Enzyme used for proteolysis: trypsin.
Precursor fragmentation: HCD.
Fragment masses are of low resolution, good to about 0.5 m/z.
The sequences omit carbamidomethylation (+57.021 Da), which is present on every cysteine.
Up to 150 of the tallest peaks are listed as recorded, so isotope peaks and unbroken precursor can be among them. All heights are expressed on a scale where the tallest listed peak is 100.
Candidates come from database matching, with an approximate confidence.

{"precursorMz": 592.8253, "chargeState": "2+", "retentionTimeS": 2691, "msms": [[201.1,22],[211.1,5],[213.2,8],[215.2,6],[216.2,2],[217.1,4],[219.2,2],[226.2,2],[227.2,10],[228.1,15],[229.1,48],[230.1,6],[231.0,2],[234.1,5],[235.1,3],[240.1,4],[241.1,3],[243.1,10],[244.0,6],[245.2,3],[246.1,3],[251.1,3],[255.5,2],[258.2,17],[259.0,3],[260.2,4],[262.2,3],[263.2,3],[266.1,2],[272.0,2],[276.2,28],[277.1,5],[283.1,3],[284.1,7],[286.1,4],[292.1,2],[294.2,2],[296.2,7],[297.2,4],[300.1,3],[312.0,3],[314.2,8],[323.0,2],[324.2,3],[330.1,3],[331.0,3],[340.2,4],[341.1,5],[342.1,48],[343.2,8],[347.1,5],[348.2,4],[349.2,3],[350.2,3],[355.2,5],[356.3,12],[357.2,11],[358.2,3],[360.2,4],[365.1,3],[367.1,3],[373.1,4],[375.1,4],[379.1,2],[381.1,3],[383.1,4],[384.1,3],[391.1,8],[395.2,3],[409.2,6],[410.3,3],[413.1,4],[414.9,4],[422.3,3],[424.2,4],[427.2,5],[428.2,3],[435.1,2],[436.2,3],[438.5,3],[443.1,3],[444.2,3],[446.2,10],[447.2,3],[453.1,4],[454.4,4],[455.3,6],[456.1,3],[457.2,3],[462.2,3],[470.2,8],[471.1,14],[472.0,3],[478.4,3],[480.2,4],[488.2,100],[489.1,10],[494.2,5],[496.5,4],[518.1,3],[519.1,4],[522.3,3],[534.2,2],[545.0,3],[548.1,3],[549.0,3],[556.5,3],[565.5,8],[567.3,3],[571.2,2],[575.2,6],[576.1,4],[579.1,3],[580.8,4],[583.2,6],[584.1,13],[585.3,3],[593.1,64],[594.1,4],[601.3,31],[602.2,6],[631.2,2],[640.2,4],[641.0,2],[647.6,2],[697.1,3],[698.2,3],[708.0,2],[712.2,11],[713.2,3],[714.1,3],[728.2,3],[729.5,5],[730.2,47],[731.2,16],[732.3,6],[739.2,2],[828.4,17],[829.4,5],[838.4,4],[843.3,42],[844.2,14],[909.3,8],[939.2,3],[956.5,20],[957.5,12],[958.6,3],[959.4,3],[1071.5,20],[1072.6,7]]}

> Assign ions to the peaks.
201.1 -> a2, 229.1 -> b2, 276.2 -> y2, 314.2 -> a3, 342.1 -> b3, 391.1 -> y3, 427.2 -> a4, 455.3 -> b4, 456.1 -> b4 M+1, 470.2 -> y4-H2O, 471.1 -> y4-NH3, 472.0 -> y4-NH3 M+1, 488.2 -> y4, 489.1 -> y4 M+1, 601.3 -> y5, 602.2 -> y5 M+1, 712.2 -> y6-H2O, 730.2 -> y6, 731.2 -> y6 M+1, 843.3 -> y7, 844.2 -> y7 M+1, 956.5 -> y8, 957.5 -> y8 M+1, 1071.5 -> y9, 1072.6 -> y9 M+1

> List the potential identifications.
IDIIELPDEK (confidence 99%)

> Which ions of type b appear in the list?
b2, b3 and b4.

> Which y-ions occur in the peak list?
y2, y3, y4, y5, y6, y7, y8 and y9.

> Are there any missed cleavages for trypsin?
Zero.